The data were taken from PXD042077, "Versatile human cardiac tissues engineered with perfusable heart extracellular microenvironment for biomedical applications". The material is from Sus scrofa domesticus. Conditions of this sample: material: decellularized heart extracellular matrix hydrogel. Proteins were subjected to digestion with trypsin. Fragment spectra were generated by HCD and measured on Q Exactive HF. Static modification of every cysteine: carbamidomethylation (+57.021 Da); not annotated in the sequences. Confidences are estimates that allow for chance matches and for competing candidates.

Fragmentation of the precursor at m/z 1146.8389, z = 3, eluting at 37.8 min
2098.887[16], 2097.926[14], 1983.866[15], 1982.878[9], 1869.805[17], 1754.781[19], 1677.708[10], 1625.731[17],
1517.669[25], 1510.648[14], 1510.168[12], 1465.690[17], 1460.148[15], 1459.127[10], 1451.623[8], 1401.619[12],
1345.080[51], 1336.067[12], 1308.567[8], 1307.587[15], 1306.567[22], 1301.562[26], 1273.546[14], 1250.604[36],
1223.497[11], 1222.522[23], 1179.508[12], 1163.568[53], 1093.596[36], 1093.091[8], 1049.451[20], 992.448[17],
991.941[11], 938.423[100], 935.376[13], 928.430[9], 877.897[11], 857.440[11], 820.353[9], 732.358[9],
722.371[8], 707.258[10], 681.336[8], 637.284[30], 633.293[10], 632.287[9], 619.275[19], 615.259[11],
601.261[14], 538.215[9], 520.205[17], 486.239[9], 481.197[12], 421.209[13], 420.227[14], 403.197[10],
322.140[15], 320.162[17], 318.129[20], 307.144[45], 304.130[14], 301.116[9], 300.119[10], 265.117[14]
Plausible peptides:
* VGYTTDISGTSCVDLDECSQSPKPCNFICK (confidence 0.99)
Modified residues: only the fixed ones
Calculated monoisotopic mass: 3437.4884 Da
Marked peaks: [(307.144, "y2"), (420.227, "y3"), (681.336, "y5"), (938.423, "y7"), (1163.568, "y9"), (1250.604, "y10"), (1465.690, "y12"), (1625.731, "y13"), (1754.781, "y14"), (877.897, "y14^2"), (1869.805, "y15"), (1982.878, "y16"), (991.941, "y16^2"), (2097.926, "y17"), (1049.451, "y17^2"), (1222.522, "y20^2"), (1301.562, "y22^2"), (1345.080, "y23^2"), (1401.619, "y24^2"), (1459.127, "y25^2"), (320.162, "b3"), (421.209, "b4"), (637.284, "b6"), (1510.168, "b27^2"), (1336.067, "y23-H2O^2"), (403.197, "b4-H2O"), (619.275, "b6-H2O"), (732.358, "b7-H2O"), (265.117, "internal YT"), (300.119, "internal TTD-H2O"), (304.130, "internal GYT-H2O"), (318.129, "internal TTD"), (322.140, "internal GYT"), (481.197, "internal YTTD"), (632.287, "internal PCNFI"), (992.448, "y16^2 isotope"), (1983.866, "y16 isotope")]